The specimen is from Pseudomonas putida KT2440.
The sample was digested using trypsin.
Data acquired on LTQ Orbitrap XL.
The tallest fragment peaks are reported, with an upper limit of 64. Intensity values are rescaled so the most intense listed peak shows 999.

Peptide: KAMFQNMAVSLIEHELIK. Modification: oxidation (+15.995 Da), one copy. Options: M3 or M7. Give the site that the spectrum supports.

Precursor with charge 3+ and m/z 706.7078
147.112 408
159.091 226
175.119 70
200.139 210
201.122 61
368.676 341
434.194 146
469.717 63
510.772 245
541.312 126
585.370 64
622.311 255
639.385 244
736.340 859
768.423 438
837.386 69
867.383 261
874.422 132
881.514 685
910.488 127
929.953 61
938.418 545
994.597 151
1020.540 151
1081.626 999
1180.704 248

The site of modification is M3; the peptide is KAM(ox)FQNMAVSLIEHELIK. Judged by b6²⁺ at 368.676, b5 at 622.311 and b6 at 736.340, the fit is to M3 and not to M7.

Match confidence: secure
Fragment matches:
| m/z | ion |
|---|---|
| 1081.626 | y9 |
| 736.340 | b6 |
| 881.514 | y7 |
| 938.418 | b8 |
| 768.423 | y6 |
| 147.112 | y1 |
| 368.676 | b6²⁺ |
| 867.383 | b7 |
| 622.311 | b5 |
| 1180.704 | y10 |
| 639.385 | y5 |
| 200.139 | b2 |
| 994.597 | y8 |
| 434.194 | b7²⁺ |
| 874.422 | b8-CH4SO |
| 541.312 | y9²⁺ |
| 469.717 | b8²⁺ |
| 929.953 | b16²⁺ |
| 201.122 | internal SL |